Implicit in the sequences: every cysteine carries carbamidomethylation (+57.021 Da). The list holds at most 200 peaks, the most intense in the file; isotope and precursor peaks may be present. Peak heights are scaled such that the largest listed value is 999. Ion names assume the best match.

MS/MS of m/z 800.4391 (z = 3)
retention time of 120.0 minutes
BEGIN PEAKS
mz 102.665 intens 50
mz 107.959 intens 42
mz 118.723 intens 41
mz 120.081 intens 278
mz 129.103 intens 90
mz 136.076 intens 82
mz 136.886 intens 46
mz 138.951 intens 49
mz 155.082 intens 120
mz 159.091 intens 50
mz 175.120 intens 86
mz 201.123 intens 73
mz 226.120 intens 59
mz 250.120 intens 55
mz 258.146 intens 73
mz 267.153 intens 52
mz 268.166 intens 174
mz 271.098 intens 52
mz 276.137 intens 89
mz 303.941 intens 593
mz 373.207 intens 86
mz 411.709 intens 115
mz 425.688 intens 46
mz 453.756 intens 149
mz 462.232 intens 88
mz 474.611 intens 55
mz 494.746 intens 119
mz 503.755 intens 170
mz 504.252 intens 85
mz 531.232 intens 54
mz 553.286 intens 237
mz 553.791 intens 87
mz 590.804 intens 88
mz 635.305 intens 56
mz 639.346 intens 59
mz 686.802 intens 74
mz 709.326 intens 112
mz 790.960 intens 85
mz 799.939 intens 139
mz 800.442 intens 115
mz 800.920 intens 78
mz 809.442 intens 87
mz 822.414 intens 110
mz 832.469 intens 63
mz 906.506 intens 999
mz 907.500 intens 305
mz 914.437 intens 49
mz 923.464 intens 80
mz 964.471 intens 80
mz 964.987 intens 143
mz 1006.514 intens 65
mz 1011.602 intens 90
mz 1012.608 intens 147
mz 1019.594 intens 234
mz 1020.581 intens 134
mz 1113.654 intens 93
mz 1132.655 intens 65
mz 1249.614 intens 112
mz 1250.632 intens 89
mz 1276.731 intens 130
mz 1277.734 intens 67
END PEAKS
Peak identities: 175.120 [y1 +R], 639.346 [y5], 809.442 [y7 +GI], 906.506 [y8 +P], 453.756 [y8²⁺], 1019.594 [y9 +L], 1276.731 [y12 +GSL], 709.326 [b7], 822.414 [b8 +L], 411.709 [b8²⁺], 923.464 [b9 +T], 462.232 [b9²⁺], 590.804 [b12²⁺ +TVG], 503.755 [b10-H2O²⁺], 553.286 [b11-H2O²⁺], 1249.614 [b13-H2O], 800.442 [precursor³⁺], 155.082 [int. PG], 201.123 [int. TV], 258.146 [int. TVG], 268.166 [int. LPG], 136.076 [Imm-Y], 504.252 [b10-H2O²⁺ 13C], 553.791 [b11-H2O²⁺ 13C], 1277.734 [y12 13C]
Putative peptide: HNTDAGLLTTVGSLLPGITYSLR, 0.99
Modifications: none
Calculated mass: 2398.2856 Da
Mass error: +4.1 ppm
Intensity explained: 50%
Protein's organism: Mus musculus
Observed mass: 2398.295 Da

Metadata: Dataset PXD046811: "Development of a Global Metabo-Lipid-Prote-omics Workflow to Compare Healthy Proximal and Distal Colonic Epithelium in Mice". The sample analysed here came from Mus musculus. Experimental condition: genotype: wild type; health: healthy. Proteins were proteolysed with trypsin. How were the spectra acquired? On Q Exactive HF-X, using HCD.